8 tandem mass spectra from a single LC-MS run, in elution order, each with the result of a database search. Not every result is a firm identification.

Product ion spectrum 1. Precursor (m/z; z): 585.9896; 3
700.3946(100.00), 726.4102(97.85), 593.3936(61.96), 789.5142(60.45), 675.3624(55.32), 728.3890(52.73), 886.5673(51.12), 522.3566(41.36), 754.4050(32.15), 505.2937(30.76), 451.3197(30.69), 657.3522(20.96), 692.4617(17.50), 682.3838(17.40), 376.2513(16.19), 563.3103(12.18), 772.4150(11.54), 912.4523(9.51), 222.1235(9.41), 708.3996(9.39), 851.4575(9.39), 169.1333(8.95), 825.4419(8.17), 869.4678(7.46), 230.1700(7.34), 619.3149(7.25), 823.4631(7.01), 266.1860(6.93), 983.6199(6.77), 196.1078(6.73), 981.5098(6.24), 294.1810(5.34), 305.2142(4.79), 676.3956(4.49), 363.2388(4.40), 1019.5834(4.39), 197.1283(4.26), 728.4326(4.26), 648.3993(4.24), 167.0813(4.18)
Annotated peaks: 451.3197 is y1, 522.3566 is y2, 593.3936 is y3, 692.4617 is y4, 789.5142 is y5, 886.5673 is y6, 983.6199 is y7, 376.2513 is b1, 505.2937 is b2, 675.3624 is b4-H3PO4, 772.4150 is b5-H3PO4, 869.4678 is b6-H3PO4, 169.1333 is int. PV-CO, 197.1283 is int. PV, 294.1810 is int. PPV, 305.2142 is whole tag
Candidates:
- (tmtpro)-AETS(ph)PPPVAAK(tmtpro): 80%
- (tmtpro)-AET(ph)SPPPVAAK(tmtpro): 15%
From protein: Cordon-bleu protein-like 1 (Cobll1, Q3UMF0); Species: Mus musculus

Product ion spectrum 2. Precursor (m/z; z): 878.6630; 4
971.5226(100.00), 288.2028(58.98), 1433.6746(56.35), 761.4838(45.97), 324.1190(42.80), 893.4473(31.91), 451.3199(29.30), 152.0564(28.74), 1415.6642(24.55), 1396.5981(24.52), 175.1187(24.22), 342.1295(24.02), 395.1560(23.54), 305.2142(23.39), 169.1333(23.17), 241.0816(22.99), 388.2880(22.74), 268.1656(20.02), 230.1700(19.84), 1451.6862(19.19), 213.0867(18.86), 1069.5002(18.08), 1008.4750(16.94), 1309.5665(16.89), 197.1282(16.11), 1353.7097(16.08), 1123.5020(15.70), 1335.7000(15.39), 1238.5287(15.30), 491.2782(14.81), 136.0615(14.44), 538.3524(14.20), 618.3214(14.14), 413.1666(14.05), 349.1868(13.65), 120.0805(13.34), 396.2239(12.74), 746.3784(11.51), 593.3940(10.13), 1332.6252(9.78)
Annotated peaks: 175.1187 is y1, 288.2028 is y2, 618.3214 is y5, 746.3784 is y6, 893.4473 is y7, 1008.4750 is y8, 1123.5020 is y9, 1238.5287 is y10, 1309.5665 is y11, 1396.5981 is y12, 1069.5002 is b7, 1451.6862 is b11, 1332.6252 is b10-H2O, 1433.6746 is b11-H2O, 120.0805 is F immonium, 305.2142 is whole tag
Candidates:
- (tmtpro)-C(triox)DGSPRTPPSTPPATANLSADDDFQNTDLR: 35%

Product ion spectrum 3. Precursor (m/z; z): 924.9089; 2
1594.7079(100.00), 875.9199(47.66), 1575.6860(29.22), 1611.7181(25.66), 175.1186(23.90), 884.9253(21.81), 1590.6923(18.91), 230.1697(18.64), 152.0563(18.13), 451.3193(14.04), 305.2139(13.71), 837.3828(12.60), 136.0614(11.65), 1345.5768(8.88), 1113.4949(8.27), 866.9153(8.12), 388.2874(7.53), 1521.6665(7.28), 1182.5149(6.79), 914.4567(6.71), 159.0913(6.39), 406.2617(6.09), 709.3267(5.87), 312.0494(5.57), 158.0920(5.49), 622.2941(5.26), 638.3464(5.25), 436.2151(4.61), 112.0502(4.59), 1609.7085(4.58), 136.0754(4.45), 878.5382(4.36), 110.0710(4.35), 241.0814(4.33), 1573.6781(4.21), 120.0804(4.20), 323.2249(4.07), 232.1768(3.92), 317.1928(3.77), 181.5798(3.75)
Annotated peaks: 175.1186 is y1, 436.2151 is y4, 622.2941 is y5, 709.3267 is y6, 837.3828 is y7, 1113.4949 is y9, 406.2617 is b1, 158.0920 is y1-NH3, 1182.5149 is y10-H3PO4, 1345.5768 is y11-H3PO4, 638.3464 is b3-H3PO4, 914.4567 is b5-H3PO4, 875.9199 is parent-H3PO4++, 120.0804 is F immonium, 136.0754 is Y immonium, 159.0913 is W immonium, 305.2139 is whole tag
Candidates:
- (tmtpro)-TYS(ph)FEQSWSSSR: 99%
Formula: C72[13C]7H115N18[15N]2O29P; Calculated monoisotopic mass: 1847.8052 Da; Explained intensity: 35%; From protein: Partitioning defective 3 homolog (Pard3, Q99NH2); Species: Mus musculus

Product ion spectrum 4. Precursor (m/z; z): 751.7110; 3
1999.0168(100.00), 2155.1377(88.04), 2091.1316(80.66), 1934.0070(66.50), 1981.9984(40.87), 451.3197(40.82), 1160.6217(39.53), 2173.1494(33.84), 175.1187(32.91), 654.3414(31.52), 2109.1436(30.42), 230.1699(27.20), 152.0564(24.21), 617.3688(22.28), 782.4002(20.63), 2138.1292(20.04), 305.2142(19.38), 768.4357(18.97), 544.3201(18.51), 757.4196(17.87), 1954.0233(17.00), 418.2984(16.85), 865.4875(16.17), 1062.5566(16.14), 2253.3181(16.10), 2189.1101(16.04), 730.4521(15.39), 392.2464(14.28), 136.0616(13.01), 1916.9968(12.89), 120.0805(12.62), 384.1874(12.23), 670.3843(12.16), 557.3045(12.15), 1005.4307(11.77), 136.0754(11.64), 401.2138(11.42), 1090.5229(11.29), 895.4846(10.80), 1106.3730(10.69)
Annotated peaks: 175.1187 is y1, 401.2138 is y3, 557.3045 is y5, 670.3843 is y6, 757.4196 is y7, 1062.5566 is y10, 384.1874 is y3-NH3, 617.3688 is b3-H3PO4, 730.4521 is b4-H3PO4, 120.0805 is F immonium, 305.2142 is whole tag
Candidates:
- (tmtpro)-RSS(ph)LQSM(ox)FSASLGVPER selected as M+1: 35%
- (tmtpro)-RS(ph)SLQSM(ox)FSASLGVPER selected as M+1: 35%
- (tmtpro)-RSSLQS(ph)M(ox)FSASLGVPER selected as M+1: 20%
From protein: F-box/WD repeat-containing protein 9 (Fbxw9, F8VPX2); Species: Mus musculus

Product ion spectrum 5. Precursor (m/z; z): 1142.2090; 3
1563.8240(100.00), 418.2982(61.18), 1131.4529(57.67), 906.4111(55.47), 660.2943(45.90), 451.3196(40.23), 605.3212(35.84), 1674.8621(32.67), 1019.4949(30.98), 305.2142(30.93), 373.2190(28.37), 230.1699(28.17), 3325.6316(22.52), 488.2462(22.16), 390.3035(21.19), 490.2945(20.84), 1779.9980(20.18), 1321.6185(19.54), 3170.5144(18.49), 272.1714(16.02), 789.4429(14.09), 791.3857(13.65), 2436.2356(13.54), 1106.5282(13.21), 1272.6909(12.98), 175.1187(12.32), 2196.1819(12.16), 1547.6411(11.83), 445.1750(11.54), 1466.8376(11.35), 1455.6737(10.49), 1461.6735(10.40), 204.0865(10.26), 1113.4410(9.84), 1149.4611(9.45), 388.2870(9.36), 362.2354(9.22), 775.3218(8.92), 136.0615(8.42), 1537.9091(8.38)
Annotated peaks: 175.1187 is y1, 272.1714 is y2, 373.2190 is y3, 488.2462 is y4, 660.2943 is y6, 775.3218 is y7, 1149.4611 is y11, 418.2982 is b1, 1466.8376 is b8, 1779.9980 is b11, 1131.4529 is y11-H2O, 1547.6411 is y15-H3PO4, 390.3035 is a1, 305.2142 is whole tag
Candidates:
- (tmtpro)-LPSSTDK(tmtpro)EVVDT(ph)LSN(deam)GSETDGDDTPR: 90%
Formula: C126[13C]14H229N32[15N]4O60P; Calculated monoisotopic mass: 3423.6063 Da; Explained intensity: 38%; From protein: Trafficking protein particle complex subunit 12 (Trappc12, Q8K2L8); Species: Mus musculus

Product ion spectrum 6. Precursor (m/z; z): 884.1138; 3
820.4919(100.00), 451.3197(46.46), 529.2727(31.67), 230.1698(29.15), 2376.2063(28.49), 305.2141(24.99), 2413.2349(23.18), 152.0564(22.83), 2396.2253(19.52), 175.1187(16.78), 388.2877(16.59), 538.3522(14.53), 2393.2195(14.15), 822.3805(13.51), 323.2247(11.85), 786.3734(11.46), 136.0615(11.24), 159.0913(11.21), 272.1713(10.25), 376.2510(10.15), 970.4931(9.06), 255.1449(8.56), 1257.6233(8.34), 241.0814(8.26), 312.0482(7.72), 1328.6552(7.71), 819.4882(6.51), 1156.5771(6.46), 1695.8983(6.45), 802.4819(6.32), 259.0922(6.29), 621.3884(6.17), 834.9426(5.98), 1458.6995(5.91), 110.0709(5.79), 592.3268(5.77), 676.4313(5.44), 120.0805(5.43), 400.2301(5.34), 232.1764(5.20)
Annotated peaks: 175.1187 is y1, 272.1713 is y2, 400.2301 is y3, 529.2727 is y4, 970.4931 is y8, 1156.5771 is y9, 1257.6233 is y10, 1328.6552 is y11, 376.2510 is b1, 255.1449 is y2-NH3, 159.0913 is W immonium, 305.2141 is whole tag
Candidates:
- (tmtpro)-ASS(ph)EK(tmtpro)EATWNVLDEQPR selected as M+2: 50%
- (tmtpro)-AS(ph)SEK(tmtpro)EATWNVLDEQPR selected as M+2: 50%
From protein: Centrosomal protein of 131 kDa (Cep131, Q62036); Species: Mus musculus

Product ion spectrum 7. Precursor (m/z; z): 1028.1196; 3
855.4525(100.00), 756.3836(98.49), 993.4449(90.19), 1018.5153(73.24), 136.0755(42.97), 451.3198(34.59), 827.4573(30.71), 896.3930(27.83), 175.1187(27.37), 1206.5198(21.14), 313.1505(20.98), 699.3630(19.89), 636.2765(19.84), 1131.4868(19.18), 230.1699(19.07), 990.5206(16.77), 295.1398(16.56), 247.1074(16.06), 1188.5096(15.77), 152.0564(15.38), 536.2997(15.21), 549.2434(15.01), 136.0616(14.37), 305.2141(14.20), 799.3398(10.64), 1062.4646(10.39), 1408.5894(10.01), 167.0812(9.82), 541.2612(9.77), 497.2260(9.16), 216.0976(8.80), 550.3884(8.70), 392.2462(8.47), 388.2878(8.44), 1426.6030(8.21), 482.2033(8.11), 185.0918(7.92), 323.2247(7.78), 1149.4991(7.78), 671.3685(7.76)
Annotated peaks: 175.1187 is y1, 549.2434 is y4, 636.2765 is y5, 799.3398 is y6, 896.3930 is y7, 993.4449 is y8, 497.2260 is y8++, 392.2462 is b1, 536.2997 is b3, 699.3630 is b4, 756.3836 is b5, 855.4525 is b6, 1018.5153 is b7, 1062.4646 is y9-H3PO4, 1149.4991 is y10-H3PO4, 1206.5198 is y11-H3PO4, 1426.6030 is y13-H3PO4, 671.3685 is a4, 827.4573 is a6, 990.5206 is a7, 167.0812 is int. PS-H2O, 185.0918 is int. PS, 216.0976 is int. SQ, 295.1398 is int. PSQ-H2O, 313.1505 is int. PSQ, 136.0755 is Y immonium, 305.2141 is whole tag
Candidates:
- (tmtpro)-SSGYGVYPSQLNGYGSS(ph)PPYSQMDR selected as M+1: 85%
Formula: C125[13C]7H195N32[15N]2O47PS; Calculated monoisotopic mass: 3080.3548 Da; Explained intensity: 80%; From protein: Epidermal growth factor receptor kinase substrate 8 (Eps8, Q08509); Species: Mus musculus

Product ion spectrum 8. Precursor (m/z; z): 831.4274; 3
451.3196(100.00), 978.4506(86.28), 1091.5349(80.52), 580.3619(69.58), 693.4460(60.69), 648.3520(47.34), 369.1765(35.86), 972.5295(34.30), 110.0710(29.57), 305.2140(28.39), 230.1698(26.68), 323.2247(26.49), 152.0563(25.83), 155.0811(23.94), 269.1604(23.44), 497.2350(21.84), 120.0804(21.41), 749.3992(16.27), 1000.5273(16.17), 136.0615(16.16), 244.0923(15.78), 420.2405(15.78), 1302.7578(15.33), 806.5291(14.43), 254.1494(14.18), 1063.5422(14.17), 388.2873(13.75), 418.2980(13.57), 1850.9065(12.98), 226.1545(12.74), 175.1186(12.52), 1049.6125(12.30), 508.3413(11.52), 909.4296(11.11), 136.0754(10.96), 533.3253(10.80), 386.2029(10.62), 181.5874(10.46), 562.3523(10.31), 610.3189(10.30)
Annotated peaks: 451.3196 is y1, 580.3619 is y2, 693.4460 is y3, 806.5291 is y4, 1049.6125 is y6, 1302.7578 is y9, 420.2405 is b1, 533.3253 is b2, 648.3520 is b3, 749.3992 is b4, 909.4296 is b5, 562.3523 is y2-H2O, 978.4506 is b6-H3PO4, 1091.5349 is b7-H3PO4, 155.0811 is int. PG, 244.0923 is int. DQ, 254.1494 is int. PGV, 369.1765 is int. PGVD, 497.2350 is int. PGVDQ, 610.3189 is int. PGVDQL, 305.2140 is whole tag
Candidates:
- (tmtpro)-DIDTC(cam)S(ph)IPGVDQLIEK(tmtpro) selected as M+1: 99%
Formula: C92[13C]14H178N21[15N]4O38PS; Calculated monoisotopic mass: 2490.2574 Da; Explained intensity: 67%; From protein: Cingulin-like protein 1 (Cgnl1, Q6AW69); Species: Mus musculus

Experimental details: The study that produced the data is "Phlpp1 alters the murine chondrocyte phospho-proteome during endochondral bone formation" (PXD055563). organism=Mus musculus. Recorded for this sample: material: chondrocytes; extract: phosphopeptide enriched (Fe-NTA); fraction: 06. The peptides come from proteins digested with trypsin. Run on Orbitrap Fusion Lumos.